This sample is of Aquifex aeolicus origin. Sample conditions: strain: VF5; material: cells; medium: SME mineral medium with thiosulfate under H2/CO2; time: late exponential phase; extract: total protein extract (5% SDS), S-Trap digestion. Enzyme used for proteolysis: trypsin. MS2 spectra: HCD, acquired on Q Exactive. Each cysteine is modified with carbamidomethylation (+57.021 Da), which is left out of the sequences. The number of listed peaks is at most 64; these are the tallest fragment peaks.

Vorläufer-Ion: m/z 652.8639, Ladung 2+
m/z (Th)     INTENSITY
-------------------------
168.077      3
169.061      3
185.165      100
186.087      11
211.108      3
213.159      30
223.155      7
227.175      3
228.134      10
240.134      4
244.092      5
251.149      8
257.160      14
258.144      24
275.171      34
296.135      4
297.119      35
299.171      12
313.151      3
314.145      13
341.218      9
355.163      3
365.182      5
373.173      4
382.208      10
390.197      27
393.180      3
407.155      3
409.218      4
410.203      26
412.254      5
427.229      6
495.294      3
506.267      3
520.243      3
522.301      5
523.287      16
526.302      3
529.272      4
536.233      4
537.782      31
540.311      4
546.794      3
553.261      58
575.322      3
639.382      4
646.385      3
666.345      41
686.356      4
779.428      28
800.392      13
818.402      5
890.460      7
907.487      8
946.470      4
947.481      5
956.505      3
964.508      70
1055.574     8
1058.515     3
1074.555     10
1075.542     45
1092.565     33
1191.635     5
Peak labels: 275.171 y(2) | 390.197 y(3) | 553.261 y(4) | 666.345 y(5) | 779.428 y(6) | 907.487 y(7) | 964.508 y(8) | 1092.565 y(9) | 1191.635 y(10) | 213.159 b(2) | 341.218 b(3) | 526.302 b(5) | 639.382 b(6) | 257.160 y(2)-H2O | 258.144 y(2)-NH3 | 373.173 y(3)-NH3 | 536.233 y(4)-NH3 | 890.460 y(7)-NH3 | 947.481 y(8)-NH3 | 1074.555 y(9)-H2O | 1075.542 y(9)-NH3 | 537.782 y(9)-H2O²⁺ | 185.165 a(2) | 186.087 internal QG | 227.175 internal LL | 228.134 internal VQ | 244.092 internal DQ | 299.171 internal GQL | 314.145 internal QGQ | 407.155 internal YDQ | 412.254 internal GQLL | 427.229 internal QGQL | 520.243 internal LYDQ
Peptide call: LVQGQLLYDQK (very high, 99%)
Precursor mass error: -0.3 ppm; Bonds covered: 9 of 10; Source protein: Porin (aq_1862, O67714); Protein positions: 299-309; Taxon: Aquifex aeolicus; Observed mass: 1303.713 Da; Order not shown by the fragments: Q10-K11